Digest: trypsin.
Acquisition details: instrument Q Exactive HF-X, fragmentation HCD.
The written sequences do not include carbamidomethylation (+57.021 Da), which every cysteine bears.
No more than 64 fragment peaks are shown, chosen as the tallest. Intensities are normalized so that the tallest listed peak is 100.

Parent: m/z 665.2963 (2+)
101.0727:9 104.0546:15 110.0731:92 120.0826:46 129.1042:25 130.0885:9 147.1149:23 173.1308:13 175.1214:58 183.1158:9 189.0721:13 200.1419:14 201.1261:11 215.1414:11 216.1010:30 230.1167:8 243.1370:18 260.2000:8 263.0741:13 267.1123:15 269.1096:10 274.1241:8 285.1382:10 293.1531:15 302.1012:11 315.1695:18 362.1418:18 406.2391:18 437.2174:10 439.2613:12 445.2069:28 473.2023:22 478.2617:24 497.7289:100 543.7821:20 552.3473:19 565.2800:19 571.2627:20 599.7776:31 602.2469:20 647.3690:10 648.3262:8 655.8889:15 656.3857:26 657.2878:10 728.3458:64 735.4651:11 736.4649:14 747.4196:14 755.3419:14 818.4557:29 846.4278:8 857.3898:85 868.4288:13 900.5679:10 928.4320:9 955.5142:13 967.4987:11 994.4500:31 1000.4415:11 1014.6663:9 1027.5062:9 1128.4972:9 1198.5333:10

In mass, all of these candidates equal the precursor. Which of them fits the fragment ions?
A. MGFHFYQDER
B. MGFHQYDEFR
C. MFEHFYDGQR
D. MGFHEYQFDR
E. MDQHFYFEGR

Answer: D
Matched b and y ions stand at 9 for A, 9 for B, 3 for C, 13 for D and 3 for E.

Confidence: 99%
Labelled peaks: 497.7289: y7++ | 110.0731: immonium H | 857.3898: y6 | 728.3458: y5 | 175.1214: y1 | 120.0826: immonium F | 994.4500: y7 | 599.7776: y9++ | 445.2069: a4 | 473.2023: b4 | 602.2469: b5 | 571.2627: y8++ | 565.2800: y4 | 267.1123: HE internal | 104.0546: immonium M | 189.0721: b2 | 437.2174: y3 | 285.1382: FH internal | 1198.5333: y9 | 101.0727: immonium Q